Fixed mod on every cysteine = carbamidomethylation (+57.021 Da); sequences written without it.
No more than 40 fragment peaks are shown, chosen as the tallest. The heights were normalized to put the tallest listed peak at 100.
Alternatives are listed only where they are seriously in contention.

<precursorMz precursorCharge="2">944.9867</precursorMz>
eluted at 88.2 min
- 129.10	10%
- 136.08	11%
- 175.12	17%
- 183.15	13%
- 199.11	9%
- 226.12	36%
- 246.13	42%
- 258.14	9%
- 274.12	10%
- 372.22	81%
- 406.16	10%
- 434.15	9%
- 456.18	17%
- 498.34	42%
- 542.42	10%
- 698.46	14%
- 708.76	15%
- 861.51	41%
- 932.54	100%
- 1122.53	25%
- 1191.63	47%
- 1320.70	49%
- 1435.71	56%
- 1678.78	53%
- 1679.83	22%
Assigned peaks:
- imm(Y), 136.08
- y1, 175.12
- a2, 183.15
- int. PGWD, 456.18
- y4, 498.34
- y6, 698.46
- y7, 861.51
- y8, 932.54
- y11, 1320.70
- y12, 1435.71
First choice: LPGWDECVAYTVPLIR
Confidence in the match: fairly confident, 90%
Other possibilities: none
PTMs: only the fixed ones
Error: +1.9 ppm
Matched intensity: 48%
Cleavages seen: 7 of 15
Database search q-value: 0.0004
Protein's organism: Apis mellifera
Observed mass: 1887.959 Da
Order not fixed by the main ion series: L1-W4, E6-V8, T11-V12, P13-I15

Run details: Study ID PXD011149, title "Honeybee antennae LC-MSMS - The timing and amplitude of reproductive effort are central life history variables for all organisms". Organism: Apis mellifera. The protease used was trypsin. The measurements were made on Q Exactive.